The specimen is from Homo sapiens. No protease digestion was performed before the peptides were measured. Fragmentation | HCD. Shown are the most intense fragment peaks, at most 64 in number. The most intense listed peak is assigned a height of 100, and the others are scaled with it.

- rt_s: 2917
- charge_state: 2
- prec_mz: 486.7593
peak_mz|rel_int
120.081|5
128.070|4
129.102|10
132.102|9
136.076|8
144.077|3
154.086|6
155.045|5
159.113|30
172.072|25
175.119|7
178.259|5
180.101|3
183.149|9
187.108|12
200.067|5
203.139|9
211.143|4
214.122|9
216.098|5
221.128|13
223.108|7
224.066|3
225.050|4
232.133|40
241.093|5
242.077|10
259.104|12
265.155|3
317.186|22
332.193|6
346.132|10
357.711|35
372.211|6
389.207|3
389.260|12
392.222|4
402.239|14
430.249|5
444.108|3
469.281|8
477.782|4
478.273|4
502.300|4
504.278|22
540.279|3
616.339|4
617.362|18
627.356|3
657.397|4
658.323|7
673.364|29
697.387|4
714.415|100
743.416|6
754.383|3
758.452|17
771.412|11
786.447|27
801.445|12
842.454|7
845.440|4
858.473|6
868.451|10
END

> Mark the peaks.
ion	m/z
y1	175.119
y4	504.278
y5	617.362
y6	714.415
y6^2+	357.711
y7	801.445
y8	858.473
b2	172.072
b3	259.104
y6-17	697.387
y7-18^2+	392.222
b2-17	155.045
b3-18	241.093
b3-17	242.077
a2	144.077

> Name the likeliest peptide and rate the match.
1. NGSPIDTLR	firm

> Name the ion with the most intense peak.
Ion y6 is the peak at m/z 714.415: the last 6 residues (PIDTLR), charge 1+.

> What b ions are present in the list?
b2 and b3.

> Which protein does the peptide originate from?
Protein Wiz (WIZ, O95785), residues 1077 to 1085.

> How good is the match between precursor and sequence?
A theoretical m/z of 486.7591 puts the error at +0.5 ppm.